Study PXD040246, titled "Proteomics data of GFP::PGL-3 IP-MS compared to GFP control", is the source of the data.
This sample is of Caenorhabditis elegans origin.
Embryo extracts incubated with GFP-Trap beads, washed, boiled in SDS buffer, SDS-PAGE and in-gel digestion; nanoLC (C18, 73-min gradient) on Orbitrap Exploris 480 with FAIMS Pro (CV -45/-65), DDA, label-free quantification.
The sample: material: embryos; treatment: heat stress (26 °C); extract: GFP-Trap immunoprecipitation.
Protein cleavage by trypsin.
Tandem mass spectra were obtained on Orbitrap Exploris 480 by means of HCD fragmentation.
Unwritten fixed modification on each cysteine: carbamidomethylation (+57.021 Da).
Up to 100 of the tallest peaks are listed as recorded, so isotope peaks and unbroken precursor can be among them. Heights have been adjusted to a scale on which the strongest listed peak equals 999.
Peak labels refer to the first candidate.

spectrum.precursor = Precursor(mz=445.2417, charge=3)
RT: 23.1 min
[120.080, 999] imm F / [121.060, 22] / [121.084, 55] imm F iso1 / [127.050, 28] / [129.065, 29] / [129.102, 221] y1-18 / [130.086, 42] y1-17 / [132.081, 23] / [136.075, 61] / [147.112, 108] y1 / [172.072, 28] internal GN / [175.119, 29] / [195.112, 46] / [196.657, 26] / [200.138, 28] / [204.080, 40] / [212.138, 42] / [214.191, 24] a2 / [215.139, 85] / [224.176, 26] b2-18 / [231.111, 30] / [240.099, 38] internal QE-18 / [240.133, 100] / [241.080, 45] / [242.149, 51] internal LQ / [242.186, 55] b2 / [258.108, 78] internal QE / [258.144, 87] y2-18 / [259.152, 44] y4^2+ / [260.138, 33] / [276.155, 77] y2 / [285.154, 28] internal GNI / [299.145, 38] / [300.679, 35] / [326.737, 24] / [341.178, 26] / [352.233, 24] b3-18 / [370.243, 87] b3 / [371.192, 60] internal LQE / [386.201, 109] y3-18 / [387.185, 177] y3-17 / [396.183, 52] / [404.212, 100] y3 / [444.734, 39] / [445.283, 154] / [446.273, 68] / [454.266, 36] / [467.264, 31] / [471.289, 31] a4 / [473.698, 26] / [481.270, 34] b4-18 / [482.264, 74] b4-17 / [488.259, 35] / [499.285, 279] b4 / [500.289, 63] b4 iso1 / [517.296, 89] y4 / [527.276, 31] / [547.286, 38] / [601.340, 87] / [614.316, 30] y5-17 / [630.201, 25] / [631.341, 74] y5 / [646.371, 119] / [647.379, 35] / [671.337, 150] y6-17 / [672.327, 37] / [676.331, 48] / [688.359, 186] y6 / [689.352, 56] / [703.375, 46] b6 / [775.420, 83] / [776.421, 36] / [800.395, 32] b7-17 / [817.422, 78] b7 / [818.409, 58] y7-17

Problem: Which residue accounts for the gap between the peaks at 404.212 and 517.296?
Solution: The separation is 113.084, consistent with leucine or isoleucine (L/I) at residue mass 113.084.

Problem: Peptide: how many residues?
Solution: It has 11 residues.

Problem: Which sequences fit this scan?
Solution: KLQEFGNIQEK [confident, 99%]

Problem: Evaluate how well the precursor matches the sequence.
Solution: The calculated m/z comes out at 445.2419, for an error of -0.4 ppm.